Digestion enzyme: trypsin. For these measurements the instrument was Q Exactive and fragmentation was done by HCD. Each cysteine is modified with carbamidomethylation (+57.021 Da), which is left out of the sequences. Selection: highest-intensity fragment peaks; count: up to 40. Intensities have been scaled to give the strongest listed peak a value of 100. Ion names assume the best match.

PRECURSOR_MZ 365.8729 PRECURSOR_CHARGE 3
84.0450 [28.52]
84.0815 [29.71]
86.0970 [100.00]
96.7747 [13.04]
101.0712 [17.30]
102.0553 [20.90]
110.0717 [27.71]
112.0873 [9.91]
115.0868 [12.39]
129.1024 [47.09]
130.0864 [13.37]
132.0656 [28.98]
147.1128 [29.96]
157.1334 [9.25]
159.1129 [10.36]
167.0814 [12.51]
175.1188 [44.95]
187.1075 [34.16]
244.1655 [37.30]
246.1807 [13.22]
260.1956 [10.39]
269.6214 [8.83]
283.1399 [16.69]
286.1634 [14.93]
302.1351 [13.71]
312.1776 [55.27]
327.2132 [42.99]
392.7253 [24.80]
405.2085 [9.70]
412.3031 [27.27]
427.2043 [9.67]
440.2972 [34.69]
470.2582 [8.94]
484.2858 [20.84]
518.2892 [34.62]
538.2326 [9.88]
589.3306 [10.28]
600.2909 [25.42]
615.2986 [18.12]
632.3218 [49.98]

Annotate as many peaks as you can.
y1 175.1188 | y2 312.1776 | y3 427.2043 | y8²⁺ 470.2582 | b3 327.2132 | b4 440.2972 | y4-NH3 538.2326 | y4-NH3²⁺ 269.6214 | a4 412.3031 | Q-NH3 immonium 84.0450 | L/I immonium 86.0970 | Q immonium 101.0712 | H immonium 110.0717 | R-NH3 immonium 112.0873

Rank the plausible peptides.
RLGITQDHR [0.99]

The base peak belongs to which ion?
m/z 86.0970 is L/I immonium: the immonium ion of leucine or isoleucine.

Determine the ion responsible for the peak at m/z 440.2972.
The signal at m/z 440.2972 is annotated b4: the first 4 residues (RLGI), charge 1+.

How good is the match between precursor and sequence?
The error is +2.2 ppm, given a calculated m/z of 365.8721.